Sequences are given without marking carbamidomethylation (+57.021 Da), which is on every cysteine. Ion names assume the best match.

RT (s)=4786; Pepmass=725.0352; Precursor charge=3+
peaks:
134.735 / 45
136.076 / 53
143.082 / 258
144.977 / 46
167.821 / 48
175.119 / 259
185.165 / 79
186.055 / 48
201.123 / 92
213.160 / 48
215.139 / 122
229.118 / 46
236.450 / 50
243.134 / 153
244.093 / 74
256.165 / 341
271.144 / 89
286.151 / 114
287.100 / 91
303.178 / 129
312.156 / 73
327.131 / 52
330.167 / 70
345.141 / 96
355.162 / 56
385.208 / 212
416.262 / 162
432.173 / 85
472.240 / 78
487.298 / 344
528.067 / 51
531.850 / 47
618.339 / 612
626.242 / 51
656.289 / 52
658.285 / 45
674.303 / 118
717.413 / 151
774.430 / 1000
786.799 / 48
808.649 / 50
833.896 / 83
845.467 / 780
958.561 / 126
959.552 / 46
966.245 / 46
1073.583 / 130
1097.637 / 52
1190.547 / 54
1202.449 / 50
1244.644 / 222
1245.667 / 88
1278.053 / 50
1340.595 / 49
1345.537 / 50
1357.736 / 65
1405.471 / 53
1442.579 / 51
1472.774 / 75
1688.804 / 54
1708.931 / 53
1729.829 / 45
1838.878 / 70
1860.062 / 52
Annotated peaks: 143.082 -> b1, 175.119 -> y1, 201.123 -> int DL-28, 215.139 -> int IE-28, 229.118 -> int DL, 243.134 -> int IE, 244.093 -> int QD, 256.165 -> b2, 286.151 -> y2-17, 287.100 -> int GND, 303.178 -> y2, 312.156 -> int IES-18, 327.131 -> int TQD-18, 330.167 -> int IES, 345.141 -> int TQD, 385.208 -> b3, 416.262 -> y3, 432.173 -> int STQD, 472.240 -> b4, 487.298 -> y4, 618.339 -> y5, 717.413 -> y6, 774.430 -> y7, 845.467 -> y8, 1073.583 -> y10, 1244.644 -> y12, 1357.736 -> y13
Candidate peptides:
1) [Carbamyl]-VIESTQDLGNDLAGVMALQR (confident, 99%)
Modified residues: carbamylation on the N-terminus
Error: -0.3 ppm
Bonds covered: 15 of 19
Species: Homo sapiens
Neutral mass: 2172.084 Da
Order taken from the database: T5-D7, G9-N10, D11-L12

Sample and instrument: The sample was obtained from Homo sapiens. Digestion protease: trypsin. Fragmentation was carried out by HCD.